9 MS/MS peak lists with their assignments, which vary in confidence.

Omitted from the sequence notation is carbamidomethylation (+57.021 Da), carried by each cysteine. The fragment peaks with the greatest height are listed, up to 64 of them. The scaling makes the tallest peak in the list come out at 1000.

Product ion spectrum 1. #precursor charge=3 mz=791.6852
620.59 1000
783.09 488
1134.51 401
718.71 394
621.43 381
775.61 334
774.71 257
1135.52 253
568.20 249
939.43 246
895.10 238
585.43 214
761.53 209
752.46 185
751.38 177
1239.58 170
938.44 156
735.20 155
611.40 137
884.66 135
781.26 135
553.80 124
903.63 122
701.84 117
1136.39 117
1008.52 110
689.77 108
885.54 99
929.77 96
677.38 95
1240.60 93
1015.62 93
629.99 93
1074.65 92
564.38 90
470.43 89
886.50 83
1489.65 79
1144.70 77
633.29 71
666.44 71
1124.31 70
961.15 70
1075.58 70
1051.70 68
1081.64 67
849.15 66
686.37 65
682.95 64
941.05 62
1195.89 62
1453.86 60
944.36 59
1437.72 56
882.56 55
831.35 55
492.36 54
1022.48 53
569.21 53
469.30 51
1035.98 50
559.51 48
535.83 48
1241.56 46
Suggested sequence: RM[Oxidation]EDEGGFPVPQEN[Deamidated]GQPESPR [low]; alternatively RM[Oxidation]EDEGGFPVPQ[Deamidated]ENGQPESPR [very low]
These differ only in where the modification sits.
Ion assignments, taking the likeliest candidate: 620.59 = y11²⁺, 783.09 = y14-H2O²⁺, 1134.51 = b10, 718.71 = y13²⁺, 1135.52 = b10 iso1, 568.20 = b10²⁺ or y5-NH3, 895.10 = b16²⁺, 585.43 = y5, 752.46 = y7-H2O, 1239.58 = y11, 938.44 = b8, 611.40 = y11-H2O²⁺, 677.38 = b5, 1240.60 = y11 iso1, 1051.70 = b19²⁺, 849.15 = y16²⁺

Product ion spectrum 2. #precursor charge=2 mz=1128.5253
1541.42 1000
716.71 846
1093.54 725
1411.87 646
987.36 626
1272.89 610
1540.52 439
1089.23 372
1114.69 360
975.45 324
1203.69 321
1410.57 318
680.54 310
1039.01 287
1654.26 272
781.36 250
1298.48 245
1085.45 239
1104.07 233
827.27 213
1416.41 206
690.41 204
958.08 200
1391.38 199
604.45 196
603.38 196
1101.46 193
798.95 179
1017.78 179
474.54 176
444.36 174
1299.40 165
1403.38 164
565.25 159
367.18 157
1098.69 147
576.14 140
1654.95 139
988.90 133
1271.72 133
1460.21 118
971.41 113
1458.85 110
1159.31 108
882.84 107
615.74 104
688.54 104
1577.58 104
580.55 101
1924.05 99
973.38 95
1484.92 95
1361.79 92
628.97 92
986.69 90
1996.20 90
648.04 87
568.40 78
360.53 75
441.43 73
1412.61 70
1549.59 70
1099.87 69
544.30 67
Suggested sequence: [Delta:H(2)C(2)]-EYFGEFGEIEAIELPM[Oxidation]DPK [very low]
Ion assignments: 716.71 = y6, 1411.87 = b12, 1540.52 = b13, 781.36 = b6-H2O, 1298.48 = b11, 603.38 = y5, 1299.40 = b11 iso1, 1098.69 = b9, 1271.72 = y11, 1099.87 = b9 iso1

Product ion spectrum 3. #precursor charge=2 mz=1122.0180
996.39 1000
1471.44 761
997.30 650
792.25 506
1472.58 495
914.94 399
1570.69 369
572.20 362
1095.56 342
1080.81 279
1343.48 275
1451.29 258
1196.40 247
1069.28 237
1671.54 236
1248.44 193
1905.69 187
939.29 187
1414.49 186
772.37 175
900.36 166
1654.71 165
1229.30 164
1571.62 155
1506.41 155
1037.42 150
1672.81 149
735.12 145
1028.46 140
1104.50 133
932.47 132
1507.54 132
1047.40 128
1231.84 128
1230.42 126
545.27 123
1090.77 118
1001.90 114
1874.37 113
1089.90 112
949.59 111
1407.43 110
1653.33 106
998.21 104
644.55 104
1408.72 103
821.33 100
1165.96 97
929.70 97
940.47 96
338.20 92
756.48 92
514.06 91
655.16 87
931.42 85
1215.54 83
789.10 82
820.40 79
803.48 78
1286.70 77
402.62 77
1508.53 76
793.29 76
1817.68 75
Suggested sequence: VAAQGFVVGAM[Oxidation]TVGM[Dioxidation]GYSMYR [medium]; alternatively VAAQGFVVGAM[Oxidation]TVGMGYSM[Dioxidation]YR [very low]
These differ only in where the modification sits.
Ion assignments, taking the likeliest candidate: 996.39 = y8, 1471.44 = y13, 997.30 = y8 iso1, 1472.58 = y13 iso1, 1570.69 = y14, 1095.56 = y9, 1343.48 = y11, 1196.40 = y10, 1905.69 = b19, 939.29 = y7, 1414.49 = y12, 772.37 = b8, 900.36 = b10, 1571.62 = y14 iso1, 1047.40 = b11, 940.47 = y7 iso1, 338.20 = y2, 655.16 = b7-H2O, 1286.70 = b14-H2O

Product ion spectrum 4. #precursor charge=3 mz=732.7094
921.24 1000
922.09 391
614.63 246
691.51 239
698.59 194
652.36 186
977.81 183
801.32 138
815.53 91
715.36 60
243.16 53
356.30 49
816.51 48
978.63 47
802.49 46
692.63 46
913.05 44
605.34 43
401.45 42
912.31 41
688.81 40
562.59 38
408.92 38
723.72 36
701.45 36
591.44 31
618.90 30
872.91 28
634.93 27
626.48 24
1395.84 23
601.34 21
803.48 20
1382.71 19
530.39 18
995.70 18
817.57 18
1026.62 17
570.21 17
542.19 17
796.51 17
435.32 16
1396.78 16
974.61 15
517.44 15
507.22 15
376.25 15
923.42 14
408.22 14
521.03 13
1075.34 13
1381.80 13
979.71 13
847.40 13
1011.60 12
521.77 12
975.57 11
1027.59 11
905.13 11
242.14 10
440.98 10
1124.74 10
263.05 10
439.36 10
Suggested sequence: unidentified

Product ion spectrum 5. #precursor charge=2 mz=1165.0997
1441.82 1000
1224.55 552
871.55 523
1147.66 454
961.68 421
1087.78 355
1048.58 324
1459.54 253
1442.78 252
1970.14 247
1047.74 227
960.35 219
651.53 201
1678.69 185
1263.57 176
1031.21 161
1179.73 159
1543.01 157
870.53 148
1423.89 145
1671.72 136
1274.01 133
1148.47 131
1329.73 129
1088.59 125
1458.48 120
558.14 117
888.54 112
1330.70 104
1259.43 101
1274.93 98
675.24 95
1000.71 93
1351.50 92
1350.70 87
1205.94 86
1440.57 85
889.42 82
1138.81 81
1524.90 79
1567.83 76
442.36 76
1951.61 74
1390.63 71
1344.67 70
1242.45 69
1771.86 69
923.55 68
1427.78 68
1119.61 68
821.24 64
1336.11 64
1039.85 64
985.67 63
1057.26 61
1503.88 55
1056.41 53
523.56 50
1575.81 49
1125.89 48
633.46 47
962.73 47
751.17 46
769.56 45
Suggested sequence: [Formyl]-ADIVMTQTPASVSEPVGGTVTIK [very low]
Ion assignments: 1441.82 = y15, 1224.55 = b12-H2O, 871.55 = y9, 1087.78 = y11, 1442.78 = y15 iso1, 1543.01 = y16, 870.53 = b8-H2O, 1423.89 = y15-H2O, 1274.01 = y13, 1329.73 = b13, 1088.59 = y11 iso1, 558.14 = b5, 888.54 = b8, 1330.70 = b13 iso1, 1274.93 = y13 iso1, 675.24 = y7, 1000.71 = y10, 889.42 = b8 iso1, 1524.90 = y16-H2O, 442.36 = y4-H2O, 1344.67 = y14, 1771.86 = y18, 985.67 = b9, 1056.41 = b10, 769.56 = b7-H2O

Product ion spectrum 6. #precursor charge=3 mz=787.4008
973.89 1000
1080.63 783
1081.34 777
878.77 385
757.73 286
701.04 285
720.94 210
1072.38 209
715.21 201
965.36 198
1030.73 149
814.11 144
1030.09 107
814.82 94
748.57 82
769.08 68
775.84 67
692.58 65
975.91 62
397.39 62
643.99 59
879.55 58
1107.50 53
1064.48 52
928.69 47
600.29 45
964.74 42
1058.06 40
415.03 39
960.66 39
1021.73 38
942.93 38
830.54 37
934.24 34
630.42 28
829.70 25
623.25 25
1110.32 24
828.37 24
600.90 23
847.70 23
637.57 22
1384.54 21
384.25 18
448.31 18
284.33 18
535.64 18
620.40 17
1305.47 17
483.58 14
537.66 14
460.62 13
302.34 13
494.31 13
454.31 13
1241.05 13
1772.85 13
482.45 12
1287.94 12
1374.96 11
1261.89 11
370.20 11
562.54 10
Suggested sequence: TVTIW[Trp->Kynurenin]EIINSEYFTAEQRR [fairly high]
Share of listed intensity explained: 62%
Cleavages seen: 10 of 18
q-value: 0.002
Order taken from the database: T1-V2, E11-A15, E16-R19
Ion assignments: 973.89 = y15²⁺, 1080.63 = y17²⁺, 878.77 = y14²⁺, 757.73 = y12²⁺, 701.04 = y11²⁺, 720.94 = y17³⁺, 1072.38 = y17-NH3²⁺, 965.36 = y15-NH3²⁺, 814.11 = y13²⁺, 1030.09 = y16²⁺, 748.57 = y12-H2O²⁺, 397.39 = b4-H2O, 643.99 = y10²⁺, 600.29 = y9²⁺, 960.66 = b8, 847.70 = b7, 1772.85 = b15

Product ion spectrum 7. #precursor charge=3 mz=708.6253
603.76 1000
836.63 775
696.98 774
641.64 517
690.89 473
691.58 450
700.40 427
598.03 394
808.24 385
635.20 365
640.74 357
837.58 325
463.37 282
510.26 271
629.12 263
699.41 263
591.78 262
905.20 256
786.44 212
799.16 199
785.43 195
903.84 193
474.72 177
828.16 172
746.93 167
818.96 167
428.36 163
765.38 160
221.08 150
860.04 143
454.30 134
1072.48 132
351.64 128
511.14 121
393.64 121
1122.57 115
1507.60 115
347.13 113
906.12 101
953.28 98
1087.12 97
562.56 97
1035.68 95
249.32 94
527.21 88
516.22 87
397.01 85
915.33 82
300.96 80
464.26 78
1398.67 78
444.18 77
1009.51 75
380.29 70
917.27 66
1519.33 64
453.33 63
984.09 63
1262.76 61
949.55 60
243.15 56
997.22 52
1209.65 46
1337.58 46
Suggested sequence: GEQ[Deamidated]HGSSSGSSSSYGQHGSGSR [medium]; alternatively GEQHGSSSGSSSSYGQ[Deamidated]HGSGSR [very low]
These differ only in where the modification sits.
Ion assignments, taking the likeliest candidate: 603.76 = y19³⁺, 836.63 = y18²⁺, 808.24 = y17²⁺, 463.37 = y5, 510.26 = b5, 905.20 = y19²⁺, 785.43 = y8, 903.84 = b19²⁺, 474.72 = y9²⁺, 860.04 = b18²⁺, 511.14 = b5 iso1, 1122.57 = y11, 1035.68 = y10, 915.33 = b10, 300.96 = y6²⁺, 464.26 = y5 iso1, 453.33 = b4, 1209.65 = y12

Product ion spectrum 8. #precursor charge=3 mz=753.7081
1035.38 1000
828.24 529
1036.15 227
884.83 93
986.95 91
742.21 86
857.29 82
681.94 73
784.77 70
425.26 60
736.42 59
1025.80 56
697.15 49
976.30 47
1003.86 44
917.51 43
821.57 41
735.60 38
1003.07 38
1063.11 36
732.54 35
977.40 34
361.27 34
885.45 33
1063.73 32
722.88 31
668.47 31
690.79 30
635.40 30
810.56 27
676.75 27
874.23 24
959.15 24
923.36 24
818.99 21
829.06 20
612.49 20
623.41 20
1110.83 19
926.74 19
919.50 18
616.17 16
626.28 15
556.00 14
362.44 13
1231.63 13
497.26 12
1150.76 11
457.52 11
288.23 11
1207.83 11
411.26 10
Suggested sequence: W[Trp->Kynurenin]PGM[Oxidation]ISSEQLSLELHQVER [medium]; alternatively W[Trp->Kynurenin]P[Oxidation]GMISSEQLSLELHQVER [very low]
These differ only in where the modification sits.
Ion assignments, taking the likeliest candidate: 1035.38 = y18²⁺, 828.24 = y14²⁺, 884.83 = y15²⁺, 986.95 = y17²⁺, 668.47 = y5, 612.49 = y10²⁺

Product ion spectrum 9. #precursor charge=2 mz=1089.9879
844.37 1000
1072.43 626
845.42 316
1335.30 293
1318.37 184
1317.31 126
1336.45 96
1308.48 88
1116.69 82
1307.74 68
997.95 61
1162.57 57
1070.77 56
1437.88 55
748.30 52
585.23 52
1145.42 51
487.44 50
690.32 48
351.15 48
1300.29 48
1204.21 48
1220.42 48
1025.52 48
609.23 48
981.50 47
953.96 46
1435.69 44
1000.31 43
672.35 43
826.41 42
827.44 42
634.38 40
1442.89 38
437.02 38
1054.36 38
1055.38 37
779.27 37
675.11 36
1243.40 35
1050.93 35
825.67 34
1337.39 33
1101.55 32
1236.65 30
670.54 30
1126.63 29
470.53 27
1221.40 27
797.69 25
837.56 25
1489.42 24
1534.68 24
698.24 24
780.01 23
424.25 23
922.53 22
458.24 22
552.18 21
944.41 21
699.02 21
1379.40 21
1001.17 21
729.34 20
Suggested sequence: AENNSEVGASGYGVPGPTW[Oxidation]DR [very low]; alternatively AENNSEVGASGYGVPGP[Oxidation]TWDR [very low]
These differ only in where the modification sits.
Ion assignments, taking the likeliest candidate: 844.37 = y7, 845.42 = y7 iso1, 1335.30 = b14, 1318.37 = b14-NH3, 1317.31 = b14-H2O, 1336.45 = b14 iso1, 1162.57 = b12-NH3, 1145.42 = y10-H2O, 690.32 = y5, 1220.42 = y11, 1435.69 = y14, 1000.31 = y9, 672.35 = y5-H2O, 826.41 = y7-H2O, 1236.65 = b13, 1221.40 = y11 iso1, 1534.68 = y15, 1001.17 = y9 iso1, 729.34 = y6-H2O

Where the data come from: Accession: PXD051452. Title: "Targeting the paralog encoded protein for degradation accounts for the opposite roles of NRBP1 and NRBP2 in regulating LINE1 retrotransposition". The analysed material came from Homo sapiens. CHAPS lysis, anti-NRBP1/2 or IgG immunoprecipitation on Protein G Dynabeads, 4–12% Bis-Tris gel, in-gel trypsin digestion; nanoLC C18 on LTQ Orbitrap XL (TOP5) or Orbitrap Elite (TOP25), data-dependent acquisition. Digestion of the proteins employed trypsin. Fragment tolerance: 0.5 m/z.